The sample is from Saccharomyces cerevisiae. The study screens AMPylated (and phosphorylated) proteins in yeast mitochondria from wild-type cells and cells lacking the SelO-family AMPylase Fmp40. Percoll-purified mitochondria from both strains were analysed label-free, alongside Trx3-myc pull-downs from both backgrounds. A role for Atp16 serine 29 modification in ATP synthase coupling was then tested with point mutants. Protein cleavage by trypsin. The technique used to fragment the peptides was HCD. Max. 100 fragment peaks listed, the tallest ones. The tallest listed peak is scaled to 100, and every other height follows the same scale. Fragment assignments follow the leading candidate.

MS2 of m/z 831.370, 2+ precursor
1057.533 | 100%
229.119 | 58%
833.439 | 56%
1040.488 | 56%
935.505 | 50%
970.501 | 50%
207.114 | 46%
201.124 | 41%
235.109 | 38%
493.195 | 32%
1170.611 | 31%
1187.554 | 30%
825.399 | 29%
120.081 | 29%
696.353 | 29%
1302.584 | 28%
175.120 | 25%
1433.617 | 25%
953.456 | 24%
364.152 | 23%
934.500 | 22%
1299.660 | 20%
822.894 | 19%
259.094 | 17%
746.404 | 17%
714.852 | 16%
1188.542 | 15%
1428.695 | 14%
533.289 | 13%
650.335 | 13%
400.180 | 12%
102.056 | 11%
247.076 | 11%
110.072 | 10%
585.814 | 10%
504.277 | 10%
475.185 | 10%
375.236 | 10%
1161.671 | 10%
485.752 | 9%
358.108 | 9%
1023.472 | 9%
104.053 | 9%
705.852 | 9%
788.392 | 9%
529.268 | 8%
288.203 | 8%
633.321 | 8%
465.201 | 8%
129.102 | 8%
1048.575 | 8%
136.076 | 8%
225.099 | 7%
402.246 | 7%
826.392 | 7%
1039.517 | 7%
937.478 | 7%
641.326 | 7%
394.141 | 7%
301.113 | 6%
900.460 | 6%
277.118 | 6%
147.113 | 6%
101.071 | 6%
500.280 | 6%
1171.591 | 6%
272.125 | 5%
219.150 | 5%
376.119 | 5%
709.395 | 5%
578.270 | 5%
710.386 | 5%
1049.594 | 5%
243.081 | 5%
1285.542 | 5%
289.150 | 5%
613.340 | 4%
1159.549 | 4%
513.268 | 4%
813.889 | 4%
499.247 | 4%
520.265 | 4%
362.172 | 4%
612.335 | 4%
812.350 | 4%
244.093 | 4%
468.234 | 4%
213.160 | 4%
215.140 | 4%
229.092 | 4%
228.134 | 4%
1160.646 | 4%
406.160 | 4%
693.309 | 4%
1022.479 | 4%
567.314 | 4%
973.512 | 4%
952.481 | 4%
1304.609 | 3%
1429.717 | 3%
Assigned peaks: 175.120 (y1 +R), 288.203 (y2 +L), 402.246 (y3 +N), 533.289 (y4 +M), 696.353 (y5 +Y), 825.399 (y6 +E), 953.456 (y7 +Q), 1040.488 (y8 +S), 1187.554 (y9 +F), 1302.584 (y10 +D), 1433.617 (y11 +M), 229.119 (b2 +VE), 475.185 (b4 +MD), 1022.479 (y8-H2O), 201.124 (a2), 358.108 (int. EMD-H2O), 376.119 (int. EMD), 101.071 (Q immonium), 102.056 (E immonium), 104.053 (M immonium), 120.081 (F immonium), 136.076 (Y immonium)
Match: VEMDFSQEYMNLR (0.99)
Modified residues: none
Molecular formula: C71H108N18O24S2
Cleavages seen: 11 of 12
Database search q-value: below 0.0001
Protein match: Kynurenine 3-monooxygenase (BNA4, P38169)
Location: 182-194